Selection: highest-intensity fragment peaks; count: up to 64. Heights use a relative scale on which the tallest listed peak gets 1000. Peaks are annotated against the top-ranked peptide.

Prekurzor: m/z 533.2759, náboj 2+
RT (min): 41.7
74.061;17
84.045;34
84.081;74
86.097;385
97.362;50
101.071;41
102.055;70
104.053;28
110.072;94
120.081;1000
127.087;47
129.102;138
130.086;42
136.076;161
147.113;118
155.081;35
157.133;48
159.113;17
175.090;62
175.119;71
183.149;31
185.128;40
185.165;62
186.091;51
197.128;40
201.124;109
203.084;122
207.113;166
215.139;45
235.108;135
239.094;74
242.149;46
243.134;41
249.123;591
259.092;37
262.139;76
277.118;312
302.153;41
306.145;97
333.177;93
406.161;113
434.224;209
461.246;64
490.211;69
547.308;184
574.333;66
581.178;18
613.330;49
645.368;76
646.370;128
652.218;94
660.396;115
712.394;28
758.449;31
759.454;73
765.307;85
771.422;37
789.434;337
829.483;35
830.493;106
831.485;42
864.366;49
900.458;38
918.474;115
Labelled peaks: 74.061 imm. T | 84.045 imm. E-H2O | 84.081 imm. K-NH3 | 86.097 imm. L/I | 102.055 imm. E | 120.081 imm. F | 129.102 y1-H2O | 130.086 y1-NH3 | 147.113 y1 | 197.128 internal-LT-H2O | 215.139 internal-LT | 243.134 internal-EI | 249.123 a2 | 259.092 internal-EE | 262.139 y2 | 277.118 b2 | 333.177 y3 | 406.161 b3 | 434.224 y4 | 547.308 y5 | 660.396 y6 | 771.422 y7-H2O | 789.434 y7 | 918.474 y8
Candidates, best first:
- FEEILTADK	99%
Chemical formula: C48H76N10O17 | Matched intensity: 61% | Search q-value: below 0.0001 | Protein match: L-aspartate--glyoxylate aminotransferase (bhcA, A1B8Z3) | Residues: 121-129 | Species: Paracoccus denitrificans | Precursor neutral mass: 1064.537 Da
Another precursor seems to contribute: AYALALASQR/2 at m/z 532.30, with 175.119 y1 | 235.108 b2 | 306.145 b3 | 461.246 y4 | 574.333 y5 | 645.368 y6 | 758.449 y7 | 829.483 y8

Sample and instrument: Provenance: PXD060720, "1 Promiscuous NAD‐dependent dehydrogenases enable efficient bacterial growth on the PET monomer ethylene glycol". Species: Paracoccus denitrificans SD1. The sample: material: cells. The peptides result from digestion with trypsin. Precursors were fragmented using HCD; instrument: Orbitrap Exploris 480.